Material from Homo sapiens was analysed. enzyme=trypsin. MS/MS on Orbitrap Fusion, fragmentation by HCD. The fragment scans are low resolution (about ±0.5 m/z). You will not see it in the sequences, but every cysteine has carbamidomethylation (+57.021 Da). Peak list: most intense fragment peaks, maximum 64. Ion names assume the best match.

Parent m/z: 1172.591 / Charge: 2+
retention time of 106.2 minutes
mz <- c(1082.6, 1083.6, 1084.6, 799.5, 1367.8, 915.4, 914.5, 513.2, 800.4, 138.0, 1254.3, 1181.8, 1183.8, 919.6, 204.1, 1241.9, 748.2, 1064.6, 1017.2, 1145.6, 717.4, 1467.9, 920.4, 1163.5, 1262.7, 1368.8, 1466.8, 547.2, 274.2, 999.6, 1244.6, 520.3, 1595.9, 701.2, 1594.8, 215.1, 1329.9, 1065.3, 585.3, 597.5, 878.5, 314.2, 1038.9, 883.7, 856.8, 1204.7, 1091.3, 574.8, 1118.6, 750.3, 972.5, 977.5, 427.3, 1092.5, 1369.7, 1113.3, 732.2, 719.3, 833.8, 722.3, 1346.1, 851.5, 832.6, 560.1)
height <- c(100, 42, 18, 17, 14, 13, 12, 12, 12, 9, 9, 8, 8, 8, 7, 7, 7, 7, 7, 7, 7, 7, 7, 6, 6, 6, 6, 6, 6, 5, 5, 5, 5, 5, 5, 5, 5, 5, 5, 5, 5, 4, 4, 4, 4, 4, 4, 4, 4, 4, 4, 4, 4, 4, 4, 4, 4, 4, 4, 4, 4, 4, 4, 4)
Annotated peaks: 314.2 b(3)-H2O; 427.3 b(4)-H2O; 513.2 y(4); 585.3 b(6)-H2O; 597.5 y(5)-NH3; 722.3 a(7); 750.3 b(7); 799.5 y(7); 878.5 b(8); 914.5 y(8); 977.5 b(9); 1082.6 y(10); 1083.6 y(10) iso1; 1092.5 b(10); 1145.6 b(11)-H2O; 1163.5 b(11); 1181.8 y(11); 1244.6 b(12)-H2O; 1262.7 b(12); 1367.8 y(13); 1368.8 y(13) iso1; 1466.8 y(14); 1594.8 y(15); 1595.9 y(15) iso1
Top candidate: TETITGFQVDAVPAN[Deamidated]GQTPIQR
Probability correct: 85%
Not ruled out: another sequence or form (15%)
Modified residues: deamidation on N15 | Formula: C101H162N28O36 | Intensity explained: 55% | Source protein: Fibronectin (FN1, P02751) | Measured neutral mass: 2343.167 Da